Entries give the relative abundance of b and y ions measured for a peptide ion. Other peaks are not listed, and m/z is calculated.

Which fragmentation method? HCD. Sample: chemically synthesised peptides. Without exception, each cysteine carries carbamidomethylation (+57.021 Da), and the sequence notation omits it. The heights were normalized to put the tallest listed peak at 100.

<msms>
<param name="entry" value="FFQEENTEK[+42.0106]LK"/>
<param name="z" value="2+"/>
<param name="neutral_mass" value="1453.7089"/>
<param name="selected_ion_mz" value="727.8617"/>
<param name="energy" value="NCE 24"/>
<peak_mz>147.113 260.197 295.144 423.203 430.302 452.243 552.245 559.345 580.793 654.328 660.393 681.288 774.436 795.331 896.378 903.478 1025.421 1032.521 1160.579 1195.527 1307.648 1308.611</peak_mz>
<relInt>24 23 63 47 26 2 23 20 100 41 25 11 46 4 3 57 2 99 66 4 4 5</relInt>
<ion>"y1" "y2" "b2" "b3" "y3" "y7++" "b4" "y4" "y9++" "y10++" "y5" "b5" "y6" "b6" "b7" "y7" "b8" "y8" "y9" "b9" "y10" "b10"</ion>
</msms>

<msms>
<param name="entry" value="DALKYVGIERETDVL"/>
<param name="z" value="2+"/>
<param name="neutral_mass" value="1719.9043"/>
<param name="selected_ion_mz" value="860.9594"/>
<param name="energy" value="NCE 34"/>
<peak_mz>132.102 187.071 231.170 300.155 428.250 591.314 688.364 690.382 711.385 732.389 745.878 747.404 767.927 795.412 803.446 860.488 861.431 974.515 1031.537 1130.605 1293.668 1421.763</peak_mz>
<relInt>5 47 5 28 13 46 4 13 11 18 18 3 2 4 4 41 33 11 100 87 77 9</relInt>
<ion>"y1" "b2" "y2" "b3" "b4" "b5" "b12++" "b6" "y12++" "y6" "b13++" "b7" "y13++" "b14++" "y14++" "b8" "y7" "y8" "y9" "y10" "y11" "y12"</ion>
</msms>

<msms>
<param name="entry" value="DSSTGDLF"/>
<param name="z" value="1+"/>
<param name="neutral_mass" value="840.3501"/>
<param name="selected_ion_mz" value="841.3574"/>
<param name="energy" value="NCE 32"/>
<peak_mz>166.086 203.066 279.170 290.098 448.167 563.194 676.278</peak_mz>
<relInt>32 60 100 44 63 96 37</relInt>
<ion>"y1" "b2" "y2" "b3" "b5" "b6" "b7"</ion>
</msms>

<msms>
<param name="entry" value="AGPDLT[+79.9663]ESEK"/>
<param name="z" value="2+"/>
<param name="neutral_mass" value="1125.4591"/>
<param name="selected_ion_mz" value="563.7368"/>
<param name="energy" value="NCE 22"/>
<peak_mz>129.066 147.113 341.146 363.187 454.230 492.230 499.708 528.218 673.244 786.328 901.355 980.361 998.408 1055.429</peak_mz>
<relInt>2 3 3 3 5 2 100 22 6 4 5 1 4 1</relInt>
<ion>"b2" "y1" "b4" "y3" "b5" "y4" "y8++" "y9++" "y5" "y6" "y7" "b9" "y8" "y9"</ion>
</msms>

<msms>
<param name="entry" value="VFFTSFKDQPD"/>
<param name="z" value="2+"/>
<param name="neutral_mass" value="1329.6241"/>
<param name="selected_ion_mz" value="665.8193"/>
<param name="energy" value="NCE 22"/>
<peak_mz>231.098 247.144 359.156 394.213 495.260 542.751 550.774 582.292 599.301 602.278 616.285 729.361 749.346 836.378 857.456 937.426 972.483 1084.495 1100.541 1231.563</peak_mz>
<relInt>100 76 1 18 12 24 4 3 2 11 8 2 21 34 1 44 3 66 55 4</relInt>
<ion>"y2" "b2" "y3" "b3" "b4" "y9++" "b9++" "b5" "b10++" "y5" "y10++" "b6" "y6" "y7" "b7" "y8" "b8" "y9" "b9" "y10"</ion>
</msms>

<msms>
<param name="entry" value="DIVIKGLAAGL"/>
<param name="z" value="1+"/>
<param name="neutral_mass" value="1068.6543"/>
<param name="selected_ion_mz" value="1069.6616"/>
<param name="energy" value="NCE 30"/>
<peak_mz>132.102 229.118 328.187 441.271 501.303 569.366 626.387 629.398 739.471 742.482 810.508 841.551 881.545 938.567 954.635</peak_mz>
<relInt>1 36 100 42 2 3 25 32 22 12 12 3 11 3 2</relInt>
<ion>"y1" "b2" "b3" "b4" "y6" "b5" "b6" "y7" "b7" "y8" "b8" "y9" "b9" "b10" "y10"</ion>
</msms>

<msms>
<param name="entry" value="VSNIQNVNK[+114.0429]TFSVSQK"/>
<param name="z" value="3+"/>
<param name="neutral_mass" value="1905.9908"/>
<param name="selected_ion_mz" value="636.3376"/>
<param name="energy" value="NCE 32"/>
<peak_mz>147.113 187.108 275.171 301.151 362.203 414.235 461.272 519.783 542.293 548.304 576.804 626.338 656.336 680.354 683.360 695.372 747.389 755.405 773.405 796.420 803.931 860.952 904.469 1038.558 1152.601 1251.669 1365.712 1493.771</peak_mz>
<relInt>20 39 14 30 81 12 22 9 6 73 12 9 14 4 10 74 12 7 3 100 13 6 12 24 48 16 27 7</relInt>
<ion>"y1" "b2" "y2" "b3" "y3" "b4" "y4" "y8++" "b5" "y5" "y9++" "y10++" "b6" "b11++" "y11++" "y6" "y12++" "b7" "b13++" "y7" "y13++" "y14++" "y15++" "y8" "y9" "y10" "y11" "y12"</ion>
</msms>

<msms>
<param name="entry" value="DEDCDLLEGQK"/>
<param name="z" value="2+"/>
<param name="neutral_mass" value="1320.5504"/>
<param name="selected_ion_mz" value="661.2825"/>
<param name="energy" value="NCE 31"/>
<peak_mz>147.113 245.077 275.171 332.193 360.104 461.235 481.734 520.134 539.248 574.320 635.161 687.404 748.245 802.430 861.329 962.461 990.372 1077.488</peak_mz>
<relInt>20 79 8 82 35 64 6 6 2 68 10 47 11 77 2 57 1 100</relInt>
<ion>"y1" "b2" "y2" "y3" "b3" "y4" "y8++" "b4" "y9++" "y5" "b5" "y6" "b6" "y7" "b7" "y8" "b8" "y9"</ion>
</msms>

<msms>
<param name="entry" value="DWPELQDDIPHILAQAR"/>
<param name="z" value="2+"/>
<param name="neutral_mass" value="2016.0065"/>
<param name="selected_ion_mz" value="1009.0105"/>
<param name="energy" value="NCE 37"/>
<peak_mz>175.119 246.156 302.114 374.215 399.166 445.252 453.269 528.209 558.336 641.293 671.420 745.410 808.479 858.457 905.532 1018.616 1133.643 1248.670 1376.728 1489.812 1618.855 1715.907</peak_mz>
<relInt>9 5 18 7 3 15 4 4 24 2 13 2 10 4 100 28 14 17 13 7 2 4</relInt>
<ion>"y1" "y2" "b2" "y3" "b3" "y4" "y8++" "b4" "y5" "b5" "y6" "y13++" "y7" "y15++" "y8" "y9" "y10" "y11" "y12" "y13" "y14" "y15"</ion>
</msms>